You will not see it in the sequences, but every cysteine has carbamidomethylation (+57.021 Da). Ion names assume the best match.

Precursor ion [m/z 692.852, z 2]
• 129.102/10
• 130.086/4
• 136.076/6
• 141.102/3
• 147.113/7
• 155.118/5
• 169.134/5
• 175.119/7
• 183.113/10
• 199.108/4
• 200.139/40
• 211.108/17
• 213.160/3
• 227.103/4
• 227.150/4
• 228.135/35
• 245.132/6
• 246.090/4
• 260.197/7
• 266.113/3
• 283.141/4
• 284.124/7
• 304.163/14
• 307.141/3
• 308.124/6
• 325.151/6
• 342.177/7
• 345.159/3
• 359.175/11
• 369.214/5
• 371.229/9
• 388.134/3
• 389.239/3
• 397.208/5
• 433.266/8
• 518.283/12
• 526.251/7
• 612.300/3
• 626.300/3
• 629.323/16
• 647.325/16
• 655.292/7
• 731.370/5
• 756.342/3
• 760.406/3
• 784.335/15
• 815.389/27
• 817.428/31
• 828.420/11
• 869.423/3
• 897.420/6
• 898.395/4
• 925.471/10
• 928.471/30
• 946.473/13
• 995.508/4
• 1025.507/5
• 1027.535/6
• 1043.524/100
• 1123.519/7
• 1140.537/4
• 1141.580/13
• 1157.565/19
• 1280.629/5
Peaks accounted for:
147.113 y1
260.197 y2
389.239 y3
518.283 y4
647.325 y5
760.406 y6
817.428 y7
946.473 y8
1043.524 y9
1157.565 y10
228.135 b2
342.177 b3
129.102 y1-H2O
130.086 y1-NH3
371.229 y3-H2O
928.471 y8-H2O
1025.507 y9-H2O
1140.537 y10-NH3
211.108 b2-NH3
325.151 b3-NH3
200.139 a2
199.108 internal-PE-CO
227.103 internal-PE
266.113 internal-PEG-H2O
284.124 internal-PEG
388.134 internal-EEE
397.208 internal-PEGI
526.251 internal-PEGIE
655.292 internal-PEGIEE
Suggested sequence: NLNPEGIEEELK
Confidence: high
Modifications: none; Matched intensity: 63%; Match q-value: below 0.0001; Protein match: Uncharacterized protein (g.21069, A0A1B6ENF8); Protein positions: 85-96; Neutral mass: 1383.689 Da; Order not fixed by the main ion series: N1-L2
Probably mixed in: IMNVIGEPIDER [z=2] - y1 175.119, b2 245.132, y2 304.163, b3 359.175, y5 629.323, y7 815.389, y9 1027.535, y10 1141.580

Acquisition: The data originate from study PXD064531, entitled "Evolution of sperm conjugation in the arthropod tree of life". Recorded for this sample: organism: Cuerna striata; material: spermatostyles (pooled from several males); extract: SDS-PAGE gel slice, in-gel tryptic digest; fraction: gel slice 2. Proteins were subjected to digestion with trypsin. Analysis was carried out on Orbitrap Fusion Lumos.